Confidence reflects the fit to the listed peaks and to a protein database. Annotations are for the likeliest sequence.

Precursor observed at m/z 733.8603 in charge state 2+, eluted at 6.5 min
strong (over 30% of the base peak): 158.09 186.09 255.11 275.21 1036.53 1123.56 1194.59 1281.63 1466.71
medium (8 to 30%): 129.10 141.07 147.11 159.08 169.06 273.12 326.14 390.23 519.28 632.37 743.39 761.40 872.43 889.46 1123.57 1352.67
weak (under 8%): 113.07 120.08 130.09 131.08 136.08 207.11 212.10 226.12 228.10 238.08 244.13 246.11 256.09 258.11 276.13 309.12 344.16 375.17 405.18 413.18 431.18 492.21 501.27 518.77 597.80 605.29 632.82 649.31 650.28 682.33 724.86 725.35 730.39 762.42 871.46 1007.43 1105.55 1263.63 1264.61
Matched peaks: 147.11 = y1, 275.21 = y2, 390.23 = y3, 519.28 = y4, 632.37 = y5, 761.40 = y6, 889.46 = y7, 1036.53 = y8, 518.77 = y8^2, 1123.56 = y9, 1194.59 = y10, 597.80 = y10^2, 1281.63 = y11, 1352.67 = y12, 186.09 = b2, 273.12 = b3, 344.16 = b4, 431.18 = b5, 129.10 = y1-H2O, 130.09 = y1-NH3, 501.27 = y4-H2O, 743.39 = y6-H2O, 871.46 = y7-H2O, 872.43 = y7-NH3, 1105.55 = y9-H2O, 169.06 = b2-NH3, 255.11 = b3-H2O, 256.09 = b3-NH3, 326.14 = b4-H2O, 413.18 = b5-H2O, 158.09 = a2, 724.86 = precursor-H2O^2, 725.35 = precursor-NH3^2, 1466.71 = precursor, 131.08 = internal AS-CO, 141.07 = internal AS-H2O, 159.08 = internal AS, 228.10 = internal SAS-H2O, 244.13 = internal DK, 246.11 = internal SAS, 258.11 = internal QE, 276.13 = internal FQ, 405.18 = internal FQE, 492.21 = internal SFQE, 120.08 = Imm-F
Match: NASASFQELEDKK (near certain)
Mods: none
Molecular formula: C62H99N17O24
Monoisotopic mass: 1465.7049 Da
Precursor error: +0.8 ppm
Matched intensity: 89%
Cleavages seen: 12 of 12
Residues the ladder does not order: none

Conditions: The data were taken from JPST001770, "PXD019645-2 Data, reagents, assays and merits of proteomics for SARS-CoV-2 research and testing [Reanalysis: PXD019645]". Digestion was done with trypsin. The spectra were recorded on Orbitrap Fusion Lumos.